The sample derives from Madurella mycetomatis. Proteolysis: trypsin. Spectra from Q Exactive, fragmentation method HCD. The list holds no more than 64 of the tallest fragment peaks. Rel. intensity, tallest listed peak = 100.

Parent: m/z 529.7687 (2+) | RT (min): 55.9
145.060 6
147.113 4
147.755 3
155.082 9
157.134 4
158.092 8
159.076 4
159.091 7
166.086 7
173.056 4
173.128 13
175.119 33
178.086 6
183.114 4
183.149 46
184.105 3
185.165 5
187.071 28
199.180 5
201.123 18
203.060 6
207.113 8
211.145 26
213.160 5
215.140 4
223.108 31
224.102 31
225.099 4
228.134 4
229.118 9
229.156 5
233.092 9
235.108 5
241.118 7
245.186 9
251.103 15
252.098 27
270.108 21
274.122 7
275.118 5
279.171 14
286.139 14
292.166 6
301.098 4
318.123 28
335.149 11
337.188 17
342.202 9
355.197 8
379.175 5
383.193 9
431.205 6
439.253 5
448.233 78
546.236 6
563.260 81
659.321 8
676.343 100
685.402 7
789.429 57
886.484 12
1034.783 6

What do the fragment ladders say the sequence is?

A neutral mass of 1057.523 Da follows from the precursor at m/z 529.7687 with charge 2+.

Here is the y series, read from the C-terminus and starting from water plus a proton (19.018):
y1 175.119: +156.101 = R
y2 335.149: +160.030 = C(+57.02)
y3 448.233: +113.084 = L/I
y4 563.260: +115.027 = D
y5 676.343: +113.083 = L/I
y6 789.429: +113.086 = L/I
y7 886.484: +97.055 = P
Gap between the last y ion and the whole peptide (MH+): 172.05 = a gap that fits D + G (order open)

Here is the b series, read from the N-terminus and starting from a proton (1.007):
b2 173.056: +172.049 = a gap that fits D + G (order open)
b3 270.108: +97.052 = P
b4 383.193: +113.085 = L/I

From these steps alone: [gap 172.049]PLLDLC[Carbamidomethyl]R. L = Leu or Ile.

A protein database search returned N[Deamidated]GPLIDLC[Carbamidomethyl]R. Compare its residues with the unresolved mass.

Gap 172.049 -> N[Deamidated]G (172.048)
Total: 1057.523 Da calculated, 1057.523 Da from the precursor.

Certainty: 0.98
Identified fragments: 145.060 a(2); 155.082 int(GP); 158.092 y(1)-17; 173.056 b(2); 175.119 y(1); 183.149 int(PL-28); 201.123 int(ID-28); 211.145 int(PL); 229.118 int(ID); 252.098 b(3)-18; 270.108 b(3); 274.122 int(LC[Carbamidomethyl]); 318.123 y(2)-17; 335.149 y(2); 342.202 int(LID); 355.197 a(4); 383.193 b(4); 431.205 y(3)-17; 439.253 int(PLID); 448.233 y(3); 546.236 y(4)-17; 563.260 y(4); 659.321 y(5)-17; 676.343 y(5); 789.429 y(6); 886.484 y(7)